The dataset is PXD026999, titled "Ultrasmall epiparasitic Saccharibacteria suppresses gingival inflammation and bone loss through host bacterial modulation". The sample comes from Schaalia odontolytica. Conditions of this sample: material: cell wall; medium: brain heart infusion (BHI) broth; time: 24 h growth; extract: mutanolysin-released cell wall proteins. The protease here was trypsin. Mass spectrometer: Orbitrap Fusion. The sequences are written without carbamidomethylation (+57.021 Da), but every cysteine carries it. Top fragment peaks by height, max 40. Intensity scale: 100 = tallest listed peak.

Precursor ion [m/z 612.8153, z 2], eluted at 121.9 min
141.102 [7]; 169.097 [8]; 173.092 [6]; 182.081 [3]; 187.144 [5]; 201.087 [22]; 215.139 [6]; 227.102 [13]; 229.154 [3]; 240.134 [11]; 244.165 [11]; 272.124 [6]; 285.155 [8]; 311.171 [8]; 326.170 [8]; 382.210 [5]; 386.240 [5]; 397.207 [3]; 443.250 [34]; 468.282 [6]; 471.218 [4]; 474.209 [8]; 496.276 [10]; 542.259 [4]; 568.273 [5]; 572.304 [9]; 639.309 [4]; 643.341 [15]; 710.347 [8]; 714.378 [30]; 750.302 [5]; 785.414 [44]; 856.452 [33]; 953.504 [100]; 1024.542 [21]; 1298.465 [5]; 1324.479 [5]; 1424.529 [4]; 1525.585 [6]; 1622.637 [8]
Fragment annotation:
- y2 +PK, 244.165
- y4 +AA, 386.240
- y6 +AD, 572.304
- y7 +A, 643.341
- y8 +A, 714.378
- y9 +A, 785.414
- y10 +A, 856.452
- y11 +P, 953.504
- y12 +A, 1024.542
- b2 +AE, 201.087
- b3 +A, 272.124
- a2, 173.092
- AP-CO internal, 141.102
- AP internal, 169.097
- APA internal, 240.134
- AAAA internal, 285.155
- APAA internal, 311.171
- PAAAA internal, 382.210
Suggested sequence: AEAPAAAAADAAPK (99%)
Mods: none | Theoretical neutral mass: 1223.6146 Da | Precursor mass error: +1.2 ppm | Share of listed intensity explained: 69% | Protein match: Translation initiation factor IF-2 (infB, A0A0V8RRA2) | Position in protein: 85-98 | Taxon: Schaalia odontolytica